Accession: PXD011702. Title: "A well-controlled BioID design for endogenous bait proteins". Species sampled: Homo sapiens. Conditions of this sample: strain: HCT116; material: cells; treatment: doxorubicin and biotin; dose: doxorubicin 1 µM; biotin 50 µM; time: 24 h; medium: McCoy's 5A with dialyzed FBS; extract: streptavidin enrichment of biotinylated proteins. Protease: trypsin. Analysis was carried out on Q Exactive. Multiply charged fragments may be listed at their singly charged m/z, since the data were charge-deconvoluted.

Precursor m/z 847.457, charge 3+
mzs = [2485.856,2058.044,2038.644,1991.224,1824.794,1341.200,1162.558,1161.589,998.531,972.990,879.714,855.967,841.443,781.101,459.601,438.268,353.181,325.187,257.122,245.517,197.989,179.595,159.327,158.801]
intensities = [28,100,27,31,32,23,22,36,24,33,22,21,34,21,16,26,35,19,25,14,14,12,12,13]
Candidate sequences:
1. QGALLLEQDGIIKPWM(ox)GGEISLR (weak, 60%)
Observed mass: 2539.349 Da
Ion assignments: y18 = 2058.044, y10 = 1161.589, b4-NH3 = 353.181, parent-H2O+++ = 841.443, y17++ = 972.990, b3 = 257.122